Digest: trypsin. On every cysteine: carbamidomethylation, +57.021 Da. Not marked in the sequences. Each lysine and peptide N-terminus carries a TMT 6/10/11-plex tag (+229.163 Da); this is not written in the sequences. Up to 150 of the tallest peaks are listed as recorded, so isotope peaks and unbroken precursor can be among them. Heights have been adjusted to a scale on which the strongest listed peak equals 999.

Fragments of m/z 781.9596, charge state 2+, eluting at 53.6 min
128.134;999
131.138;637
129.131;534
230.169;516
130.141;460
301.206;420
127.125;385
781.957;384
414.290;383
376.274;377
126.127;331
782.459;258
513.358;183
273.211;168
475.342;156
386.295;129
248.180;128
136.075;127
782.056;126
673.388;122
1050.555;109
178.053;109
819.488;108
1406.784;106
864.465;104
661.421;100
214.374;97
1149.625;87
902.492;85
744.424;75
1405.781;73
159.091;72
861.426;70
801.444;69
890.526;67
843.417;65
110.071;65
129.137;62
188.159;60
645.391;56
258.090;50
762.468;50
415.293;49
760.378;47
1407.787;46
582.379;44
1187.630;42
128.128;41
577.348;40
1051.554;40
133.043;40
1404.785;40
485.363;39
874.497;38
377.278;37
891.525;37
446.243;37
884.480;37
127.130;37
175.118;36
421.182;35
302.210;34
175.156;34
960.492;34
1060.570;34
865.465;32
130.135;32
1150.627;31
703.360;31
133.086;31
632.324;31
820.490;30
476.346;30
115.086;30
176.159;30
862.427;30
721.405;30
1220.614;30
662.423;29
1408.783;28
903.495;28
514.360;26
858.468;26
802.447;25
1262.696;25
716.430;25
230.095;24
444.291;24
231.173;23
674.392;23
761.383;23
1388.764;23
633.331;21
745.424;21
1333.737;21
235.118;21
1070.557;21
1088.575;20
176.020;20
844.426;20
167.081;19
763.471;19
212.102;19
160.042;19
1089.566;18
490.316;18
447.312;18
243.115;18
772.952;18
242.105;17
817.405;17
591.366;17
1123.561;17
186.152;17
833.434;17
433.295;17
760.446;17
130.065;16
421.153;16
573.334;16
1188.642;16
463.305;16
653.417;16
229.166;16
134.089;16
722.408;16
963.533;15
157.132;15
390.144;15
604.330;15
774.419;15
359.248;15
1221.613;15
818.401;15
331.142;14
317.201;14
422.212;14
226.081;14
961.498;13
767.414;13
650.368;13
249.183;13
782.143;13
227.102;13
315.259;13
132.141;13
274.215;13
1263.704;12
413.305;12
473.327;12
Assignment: AIVCAGTWVK
Chance of being right: 0.99
Modified residues: only the fixed ones
Theoretical neutral mass: 1561.9056 Da
Precursor error: -0.6 ppm
Explained intensity: 75%
Cleavages seen: 9 of 9
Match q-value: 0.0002
Observed mass: 1561.905 Da
Order not shown by the fragments: none
Annotation:
128.134	reporter ion
131.138	reporter ion
129.131	reporter ion
230.169	cleaved tag
130.141	reporter ion
301.206	b1
127.125	reporter ion
781.957	parent++
414.290	b2
376.274	y1
126.127	reporter ion
782.459	parent++ M+1
513.358	b3
273.211	a1
475.342	y2
386.295	a2
673.388	b4
1050.555	y7
819.488	y5
661.421	y3
1149.625	y8
902.492	b7
744.424	b5
159.091	W immonium
801.444	b6
890.526	y6
129.137	reporter ion
645.391	a4
762.468	y4
415.293	b2 M+1
1187.630	b9
128.128	reporter ion
1051.554	y7 M+1
133.043	C(cam) immonium
485.363	a3
874.497	a7
377.278	y1 M+1
891.525	y6 M+1
884.480	b7-H2O
127.130	reporter ion
302.210	b1 M+1
1060.570	a8
130.135	reporter ion
1150.627	y8 M+1
820.490	y5 M+1
476.346	y2 M+1
662.423	y3 M+1
903.495	b7 M+1
514.360	b3 M+1
802.447	b6 M+1
716.430	a5
231.173	cleaved tag M+1
674.392	b4 M+1
745.424	b5 M+1
1070.557	b8-H2O
1088.575	b8
763.471	y4 M+1
772.952	parent-H2O++
1188.642	b9 M+1
390.144	internal-CAGT
359.248	y1-NH3
331.142	internal-VCA
132.141	reporter ion M+1
274.215	a1 M+1